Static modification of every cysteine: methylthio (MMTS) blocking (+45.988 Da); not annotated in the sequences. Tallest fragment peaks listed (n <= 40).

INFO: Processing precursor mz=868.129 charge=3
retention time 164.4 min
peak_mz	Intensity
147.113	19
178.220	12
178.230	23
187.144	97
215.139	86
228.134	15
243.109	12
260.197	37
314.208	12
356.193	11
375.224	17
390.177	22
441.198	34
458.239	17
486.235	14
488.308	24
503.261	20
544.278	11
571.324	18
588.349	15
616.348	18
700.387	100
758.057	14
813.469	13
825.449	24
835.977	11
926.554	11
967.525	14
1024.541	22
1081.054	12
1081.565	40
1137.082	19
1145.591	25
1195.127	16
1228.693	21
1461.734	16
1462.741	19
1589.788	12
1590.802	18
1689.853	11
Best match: TLVQNNCLTRPNIYLIPDIDLK
ID confidence: very strong, 99%
Explained intensity: 52%
Backbone bonds with an ion: 11 of 21
Taxon: Mus musculus
Measured neutral mass: 2601.365 Da
Labelled peaks:
  147.113 y1
  187.144 a2
  215.139 b2
  228.134 VQ internal
  243.109 QN internal
  260.197 y2
  314.208 b3
  375.224 y3
  441.198 PDID internal
  488.308 y4
  700.387 y6
  813.469 y7
  835.977 y14++
  926.554 y8
  1081.054 y18++

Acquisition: The sample is from Mus musculus. Conditions of this sample: strain: TSGFP trophoblast stem cell line; material: trophoblast stem cells; genotype: Tbl1x-3xFlag overexpression; treatment: PD0325901; dose: 3 µM; extract: anti-FLAG co-immunoprecipitation of nuclear extract, on-bead digest; method: Orbitrap Fusion Lumos. Digested with trypsin. These are HCD spectra.